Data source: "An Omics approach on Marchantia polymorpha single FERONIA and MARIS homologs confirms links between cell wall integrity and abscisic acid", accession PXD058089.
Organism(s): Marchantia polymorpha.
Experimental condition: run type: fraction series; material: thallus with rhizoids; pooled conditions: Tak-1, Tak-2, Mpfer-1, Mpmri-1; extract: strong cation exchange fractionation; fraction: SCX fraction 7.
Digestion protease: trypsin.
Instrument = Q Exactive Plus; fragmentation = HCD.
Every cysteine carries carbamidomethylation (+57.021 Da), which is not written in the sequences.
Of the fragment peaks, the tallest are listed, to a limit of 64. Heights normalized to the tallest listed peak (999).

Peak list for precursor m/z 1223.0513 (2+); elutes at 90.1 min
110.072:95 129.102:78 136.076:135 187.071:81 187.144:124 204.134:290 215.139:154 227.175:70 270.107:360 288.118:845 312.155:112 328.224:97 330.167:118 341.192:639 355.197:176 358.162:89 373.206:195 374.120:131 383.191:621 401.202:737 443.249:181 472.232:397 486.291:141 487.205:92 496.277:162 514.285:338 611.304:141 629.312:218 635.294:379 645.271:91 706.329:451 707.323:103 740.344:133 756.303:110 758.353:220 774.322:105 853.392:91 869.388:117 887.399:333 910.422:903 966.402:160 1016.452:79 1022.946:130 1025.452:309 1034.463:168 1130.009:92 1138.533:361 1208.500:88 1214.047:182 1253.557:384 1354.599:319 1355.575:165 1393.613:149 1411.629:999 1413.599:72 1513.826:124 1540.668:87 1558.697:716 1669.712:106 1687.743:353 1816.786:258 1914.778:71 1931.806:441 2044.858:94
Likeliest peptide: ADTLLDEEFGTDLDGFAYMHGK
ID confidence: 99%
Alternative assignments: -
Elemental formula: C108H157N25O38S; Calculated mass: 2444.0842 Da; Intensity explained: 93%; Backbone bonds with an ion: 19 of 21; Measured neutral mass: 2444.088 Da; Order taken from the database: A1-D2, G21-K22
Fragment assignments:
110.072 immonium H
129.102 y1-H2O
136.076 immonium Y
187.071 b2
187.144 int. TL-CO
204.134 y2
215.139 int. TL
227.175 int. LL
270.107 b3-H2O
288.118 b3
312.155 int. DTL-H2O
328.224 int. TLL
330.167 int. DTL
341.192 y3
358.162 int. LDE
373.206 a4
374.120 int. DEE
383.191 b4-H2O
401.202 b4
443.249 int. DTLL
472.232 y4
486.291 a5
487.205 int. LDEE
496.277 b5-H2O
514.285 b5
611.304 b6-H2O
629.312 b6
635.294 y5
706.329 y6
740.344 b7-H2O
758.353 b7
853.392 y7
869.388 b8-H2O
887.399 b8
910.422 y8
966.402 y17++
1016.452 b9-H2O
1022.946 y18++
1025.452 y9
1034.463 b9
1130.009 y20++
1138.533 y10
1214.047 precursor-H2O++
1253.557 y11
1354.599 y12
1393.613 y13-H2O
1411.629 y13
1540.668 y14-H2O
1558.697 y14
1669.712 y15-H2O
1687.743 y15
1816.786 y16
1914.778 y17-NH3
1931.806 y17